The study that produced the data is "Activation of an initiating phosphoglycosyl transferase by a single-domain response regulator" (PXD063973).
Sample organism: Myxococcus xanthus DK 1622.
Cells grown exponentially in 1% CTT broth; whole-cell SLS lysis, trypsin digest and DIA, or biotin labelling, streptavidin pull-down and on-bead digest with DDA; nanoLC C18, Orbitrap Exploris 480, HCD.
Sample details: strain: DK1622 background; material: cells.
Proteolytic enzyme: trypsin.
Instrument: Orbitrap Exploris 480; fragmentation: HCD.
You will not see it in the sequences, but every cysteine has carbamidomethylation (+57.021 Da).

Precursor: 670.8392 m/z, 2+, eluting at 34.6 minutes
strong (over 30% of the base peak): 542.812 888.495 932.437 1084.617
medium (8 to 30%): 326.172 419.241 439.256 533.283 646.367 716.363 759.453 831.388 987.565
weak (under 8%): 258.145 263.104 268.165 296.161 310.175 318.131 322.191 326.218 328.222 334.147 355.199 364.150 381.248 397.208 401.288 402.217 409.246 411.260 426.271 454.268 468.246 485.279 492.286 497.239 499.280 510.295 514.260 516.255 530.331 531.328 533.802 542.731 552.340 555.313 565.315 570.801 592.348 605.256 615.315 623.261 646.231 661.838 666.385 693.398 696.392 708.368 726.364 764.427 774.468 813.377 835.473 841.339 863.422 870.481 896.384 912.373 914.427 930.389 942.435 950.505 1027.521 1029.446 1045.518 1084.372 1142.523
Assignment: [Gln->pyro-Glu]-QALLTDTFASYK
Confidence in the match: 99%
Monoisotopic mass: 1339.6660 Da; Error: -1.6 ppm; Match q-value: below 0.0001; Organism: Myxococcus xanthus; Neutral mass: 1339.664 Da; Residues the ladder does not order: Q1-L3, Y11-K12
Labelled peaks: 268.165 -> a3; 296.161 -> b3; 310.175 -> y2; 318.131 -> internal TDT; 328.222 -> internal LLT; 364.150 -> internal DTF; 381.248 -> a4; 397.208 -> y3; 409.246 -> b4; 468.246 -> y4; 492.286 -> b5-H2O; 510.295 -> b5; 514.260 -> y9-H2O++; 570.801 -> y10-H2O++; 615.315 -> y5; 661.838 -> prec-H2O++; 716.363 -> y6; 726.364 -> b7; 813.377 -> y7-H2O; 831.388 -> y7; 914.427 -> y8-H2O; 932.437 -> y8; 1027.521 -> y9-H2O; 1045.518 -> y9
Probable second peptide in the scan: TGVPVEILNPFR [z=2] - 258.145 -> b3; 322.191 -> y2; 355.199 -> b4; 419.241 -> y3; 454.268 -> b5; 533.283 -> y4; 646.367 -> y5; 696.392 -> b7; 759.453 -> y6; 888.495 -> y7; 987.565 -> y8; 1084.617 -> y9